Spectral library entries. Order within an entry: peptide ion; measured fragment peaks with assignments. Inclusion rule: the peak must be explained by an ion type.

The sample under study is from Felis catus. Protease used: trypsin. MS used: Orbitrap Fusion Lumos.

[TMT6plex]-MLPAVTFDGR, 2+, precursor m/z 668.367
120.080; 25 Imm-F,
158.092; 7 y1-NH3,
175.118; 28 y1,
230.169; 100 tag ion,
232.139; 81 y2,
333.215; 21 a1,
361.209; 60 b1,
446.298; 12 a2,
474.292; 41 b2,
595.279; 9 y5,
642.381; 19 b4,
741.449; 16 b5,
862.438; 64 y8,
975.519; 21 y9,
1104.590; 22 b8
Certainty: 99%

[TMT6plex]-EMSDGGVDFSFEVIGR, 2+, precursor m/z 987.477
120.080; 30 Imm-F,
175.118; 25 y1,
215.113; 8 y2-NH3,
230.169; 100 tag ion,
232.140; 8 y2,
331.217; 22 a1,
359.211; 54 b1,
444.290; 15 y4,
490.253; 16 b2,
573.333; 8 y5,
577.288; 15 b3,
692.309; 56 b4,
788.348; 9 b6-H2O,
806.349; 13 b6,
954.499; 40 y8,
1020.444; 49 b8,
1282.639; 35 y12,
1283.639; 54 y12 13C
Certainty: 99%